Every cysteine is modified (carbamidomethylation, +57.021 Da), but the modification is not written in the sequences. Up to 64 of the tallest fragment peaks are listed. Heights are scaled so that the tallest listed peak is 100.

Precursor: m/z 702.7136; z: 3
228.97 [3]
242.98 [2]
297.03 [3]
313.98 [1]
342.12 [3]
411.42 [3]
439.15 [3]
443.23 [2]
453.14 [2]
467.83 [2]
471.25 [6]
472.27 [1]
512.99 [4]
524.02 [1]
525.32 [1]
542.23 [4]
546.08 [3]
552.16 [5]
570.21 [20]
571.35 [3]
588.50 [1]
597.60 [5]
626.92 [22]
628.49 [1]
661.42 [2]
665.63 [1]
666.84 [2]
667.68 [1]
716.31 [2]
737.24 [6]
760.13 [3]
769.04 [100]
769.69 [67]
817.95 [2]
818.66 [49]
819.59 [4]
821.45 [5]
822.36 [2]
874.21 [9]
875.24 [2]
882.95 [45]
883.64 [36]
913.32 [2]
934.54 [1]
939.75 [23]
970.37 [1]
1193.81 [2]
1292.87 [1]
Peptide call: N(deam)LIEVPM(ox)VGTTIPHEIIGR
Estimated probability: 0.95
Modifications: deamidation on N1 and oxidation on M7
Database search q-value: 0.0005
Source protein: Small ribosomal subunit protein uS5 (rpsE, P21467)
Position in protein: 70-88
Species: Bacillus subtilis
Residues whose order the peaks leave open: N1-L2, P6-V8, G9-T11, P13-R19
Explained peaks:
ion	m/z
b2	228.97
b3	342.12
y7(2+)	411.42
b4-H2O	453.14
y8(2+)	467.83
b4	471.25
b4 iso1	472.27
y14(3+)	512.99
a5	542.23
y15(3+)	546.08
b5-H2O	552.16
b5	570.21
b5 iso1	571.35
y11(2+)	597.60
y17(3+)	626.92
y14(2+)	769.04
y15(2+)	818.66
y7	821.45
y7 iso1	822.36
y16-H2O(2+)	874.21
y16(2+)	882.95
y17(2+)	939.75

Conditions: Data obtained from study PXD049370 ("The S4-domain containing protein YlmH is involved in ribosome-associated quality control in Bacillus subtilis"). Species sampled: Bacillus subtilis subsp. subtilis str. 168. Conditions of this sample: strain: 168; material: cells; medium: LB; extract: anti-FLAG affinity pull-down, in-gel tryptic digest. Protease for the digest: trypsin. The instrument used was Q Exactive Plus. Fragment masses are of low resolution, good to about 0.5 m/z.